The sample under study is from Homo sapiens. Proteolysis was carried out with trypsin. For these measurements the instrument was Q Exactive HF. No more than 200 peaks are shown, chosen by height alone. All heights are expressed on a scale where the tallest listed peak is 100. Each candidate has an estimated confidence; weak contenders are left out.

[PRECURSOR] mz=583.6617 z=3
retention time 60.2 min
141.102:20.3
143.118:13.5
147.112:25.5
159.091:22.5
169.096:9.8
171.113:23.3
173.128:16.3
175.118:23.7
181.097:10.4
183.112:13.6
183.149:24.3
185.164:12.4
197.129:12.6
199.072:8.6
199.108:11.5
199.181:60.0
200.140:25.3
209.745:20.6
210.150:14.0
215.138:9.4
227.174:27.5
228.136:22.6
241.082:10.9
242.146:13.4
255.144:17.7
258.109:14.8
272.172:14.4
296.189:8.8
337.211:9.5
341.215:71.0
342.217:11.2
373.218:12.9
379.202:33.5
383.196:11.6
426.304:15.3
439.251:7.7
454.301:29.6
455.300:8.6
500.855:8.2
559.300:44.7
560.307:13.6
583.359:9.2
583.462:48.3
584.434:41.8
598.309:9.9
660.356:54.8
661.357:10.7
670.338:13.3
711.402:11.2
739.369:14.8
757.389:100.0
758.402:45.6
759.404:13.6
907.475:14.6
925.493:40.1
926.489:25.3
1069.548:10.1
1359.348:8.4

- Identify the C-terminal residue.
  R (arginine).

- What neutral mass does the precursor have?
  It comes to 1747.963 Da, via (m/z − 1.00728) × 3.

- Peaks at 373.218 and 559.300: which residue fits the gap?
  That is a gap of 186.082, so it matches tryptophan (W) (residue mass 186.079).

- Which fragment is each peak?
  - 175.12: y1
- 272.17: y2
- 373.22: y3
- 559.30: y4
- 660.36: y5
- 757.39: y6
- 379.20: y6++
- 925.49: y8
- 227.17: b2
- 341.22: b3
- 454.30: b4
- 255.14: y2-NH3
- 907.48: y8-H2O
- 199.18: a2
- 426.30: a4
- 141.10: PA-CO internal
- 169.10: PA internal
- 171.11: PT-CO internal
- 181.10: PT-H2O internal
- 199.11: PT internal
- 258.11: QE internal
- 159.09: imm W
- 342.22: b3 isotope
- 455.30: b4 isotope
- 560.31: y4 isotope
- 661.36: y5 isotope
- 926.49: y8 isotope

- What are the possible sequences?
  LINLLQEPAPTWTPR
Match probability: 99%
Not ruled out: n/a

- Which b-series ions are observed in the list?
  b2, b3 and b4.

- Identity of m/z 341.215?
  Ion b3 is the peak at m/z 341.215: the first 3 residues (LIN), charge 1+.

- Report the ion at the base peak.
  m/z 757.389 = y6; the last 6 residues (PTWTPR), charge 1+.